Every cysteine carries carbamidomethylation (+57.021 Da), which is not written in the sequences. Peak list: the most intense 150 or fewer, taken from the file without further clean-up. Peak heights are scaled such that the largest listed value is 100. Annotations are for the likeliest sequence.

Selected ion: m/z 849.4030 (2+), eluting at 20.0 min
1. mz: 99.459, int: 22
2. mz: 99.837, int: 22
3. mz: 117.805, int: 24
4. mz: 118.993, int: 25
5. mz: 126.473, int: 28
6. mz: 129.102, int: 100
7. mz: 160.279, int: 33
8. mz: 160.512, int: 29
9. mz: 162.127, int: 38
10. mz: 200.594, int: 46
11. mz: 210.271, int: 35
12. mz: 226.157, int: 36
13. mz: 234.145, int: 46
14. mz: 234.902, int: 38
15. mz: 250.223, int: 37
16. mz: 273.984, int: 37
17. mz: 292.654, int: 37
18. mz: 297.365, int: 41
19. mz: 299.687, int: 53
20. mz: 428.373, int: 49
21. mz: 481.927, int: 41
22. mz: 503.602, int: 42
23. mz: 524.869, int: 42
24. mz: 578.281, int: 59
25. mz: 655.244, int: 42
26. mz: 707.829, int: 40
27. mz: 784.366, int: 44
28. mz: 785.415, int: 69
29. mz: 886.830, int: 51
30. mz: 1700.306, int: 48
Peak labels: 234.145 is y2 | 578.281 is y5 | 226.157 is b2 | 129.102 is y1-H2O
Matches: {"KPGTATSAENYTNESK": "60%"}
Observed mass: 1696.791 Da

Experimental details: Sampled organism(s): Prevotella intermedia ATCC 25611 = DSM 20706. Experimental condition: strain: ATCC 25611; medium: brain-heart infusion and tryptic soy broth with hemin, vitamin K and cysteine; time: 24 h growth. Protease used: trypsin. Spectra were acquired on Orbitrap Fusion Lumos.